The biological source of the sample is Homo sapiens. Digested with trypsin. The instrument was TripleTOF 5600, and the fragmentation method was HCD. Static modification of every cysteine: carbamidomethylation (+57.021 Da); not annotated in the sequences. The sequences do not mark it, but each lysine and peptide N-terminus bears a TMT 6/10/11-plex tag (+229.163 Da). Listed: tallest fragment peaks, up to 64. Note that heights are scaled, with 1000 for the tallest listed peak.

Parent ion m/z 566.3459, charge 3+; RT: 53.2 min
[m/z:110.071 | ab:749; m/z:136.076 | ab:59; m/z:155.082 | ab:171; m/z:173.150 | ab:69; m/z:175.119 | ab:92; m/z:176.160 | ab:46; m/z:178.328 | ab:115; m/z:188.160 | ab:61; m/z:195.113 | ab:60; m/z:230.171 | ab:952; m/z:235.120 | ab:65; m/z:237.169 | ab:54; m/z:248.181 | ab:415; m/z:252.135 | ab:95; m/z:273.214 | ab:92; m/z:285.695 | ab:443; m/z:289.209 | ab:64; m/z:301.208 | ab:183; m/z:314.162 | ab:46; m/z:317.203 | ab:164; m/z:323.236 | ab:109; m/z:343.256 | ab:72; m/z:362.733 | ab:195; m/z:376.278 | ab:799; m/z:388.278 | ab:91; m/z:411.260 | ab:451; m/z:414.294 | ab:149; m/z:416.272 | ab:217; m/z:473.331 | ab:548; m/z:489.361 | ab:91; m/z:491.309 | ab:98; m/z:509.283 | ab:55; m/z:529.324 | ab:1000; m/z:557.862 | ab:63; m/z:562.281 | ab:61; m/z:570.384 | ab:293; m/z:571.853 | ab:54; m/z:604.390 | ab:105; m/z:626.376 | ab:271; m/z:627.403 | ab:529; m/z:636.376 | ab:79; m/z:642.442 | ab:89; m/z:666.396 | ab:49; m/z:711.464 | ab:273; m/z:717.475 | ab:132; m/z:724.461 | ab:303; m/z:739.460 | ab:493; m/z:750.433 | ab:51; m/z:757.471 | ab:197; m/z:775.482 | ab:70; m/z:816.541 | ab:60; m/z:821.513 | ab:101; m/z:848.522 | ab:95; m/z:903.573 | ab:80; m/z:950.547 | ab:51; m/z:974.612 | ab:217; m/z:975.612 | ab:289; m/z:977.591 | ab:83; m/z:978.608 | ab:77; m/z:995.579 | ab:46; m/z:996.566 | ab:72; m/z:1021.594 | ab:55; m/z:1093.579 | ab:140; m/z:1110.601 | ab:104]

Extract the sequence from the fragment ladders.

The precursor is at m/z 566.3459, its charge is 3+, and its neutral mass is 1696.016 Da.

y-ion ladder, read starting at the C-terminus, from H2O plus a proton (19.018):
y1 376.278: +357.260 = K(+229.16)
y2 473.331: +97.053 = P
y3 570.384: +97.053 = P
y4 627.403: +57.019 = G
y5 724.461: +97.058 = P
y6 821.513: +97.052 = P
From the last y ion up to MH+: 875.51 = unidentified residues

Here is the b series, read from the N-terminus and starting from a proton (1.007):
b1 301.208: +300.201 = A with the terminal +229.16
b2 414.294: +113.086 = L/I
b3 529.324: +115.030 = D
b4 626.376: +97.052 = P
b5 739.460: +113.084 = L/I

Between the cleavages of b 739.460 and y 821.513, by the precursor mass: 137.06 = H

The peptide that matches is ALDPLHPPGPPK, with a calculated mass of 1696.008 Da. Caveat: nothing in these steps tells L from I.

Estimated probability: 0.99
What each peak is:
immonium H 110.071
int(PG) 155.082
int(PP) 195.113
cleaved tag 230.171
int(HP) 235.120
y2^2 237.169
int(PPG) 252.135
a1 273.214
y3^2 285.695
b1 301.208
y5^2 362.733
y1 376.278
y6^2 411.260
b2 414.294
y2 473.331
b3 529.324
y3 570.384
b4 626.376
y4 627.403
a5 711.464
y5 724.461
b5 739.460
y6 821.513